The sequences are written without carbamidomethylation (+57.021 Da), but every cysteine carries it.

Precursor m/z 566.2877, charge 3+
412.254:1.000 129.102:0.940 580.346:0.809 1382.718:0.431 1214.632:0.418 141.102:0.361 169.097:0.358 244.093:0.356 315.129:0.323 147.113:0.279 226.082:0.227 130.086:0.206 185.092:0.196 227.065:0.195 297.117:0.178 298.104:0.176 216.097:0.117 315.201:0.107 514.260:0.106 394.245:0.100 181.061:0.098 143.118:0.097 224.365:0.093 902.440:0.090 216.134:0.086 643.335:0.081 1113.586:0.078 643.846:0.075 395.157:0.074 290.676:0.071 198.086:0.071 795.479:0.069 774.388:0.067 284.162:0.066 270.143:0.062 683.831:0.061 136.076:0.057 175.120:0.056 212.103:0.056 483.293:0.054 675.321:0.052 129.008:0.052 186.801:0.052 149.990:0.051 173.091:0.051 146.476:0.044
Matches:
  QDAPATGSSSSKPAPPAK (prob. 99%)
Modified residues: none | Elemental formula: C71H117N21O27 | Precursor mass error: -0.9 ppm | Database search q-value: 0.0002 | Observed mass: 1695.841 Da | Residues whose order the peaks leave open: Q1-D2, G7-S10, S11-K12, P16-A17
Labelled peaks: 412.254 y4, 129.102 y1-H2O, 580.346 y6, 1382.718 y15, 1214.632 y13, 141.102 internal-AP-CO, 169.097 internal-AP, 244.093 b2, 315.129 b3, 147.113 y1, 226.082 b2-H2O, 130.086 y1-NH3, 227.065 b2-NH3, 297.117 b3-H2O, 298.104 b3-NH3, 216.097 a2, 315.201 y3, 394.245 y4-H2O, 216.134 internal-SK, 643.335 y14++, 1113.586 y12, 395.157 b4-NH3, 290.676 y6++, 795.479 y8, 270.143 internal-PAT, 483.293 y5, 173.091 internal-AT

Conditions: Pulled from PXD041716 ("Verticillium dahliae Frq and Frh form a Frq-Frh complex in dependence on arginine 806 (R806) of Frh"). The sample is from Verticillium dahliae JR2. Recorded for this sample: strain: JR2; material: mycelium; medium: simulated xylem medium; time: 2 days; extract: GFP pull-down eluate. Cleavage enzyme: trypsin. The instrument in this experiment was Q Exactive HF. Fragments with a clear isotope pattern were recalculated as singly charged ions.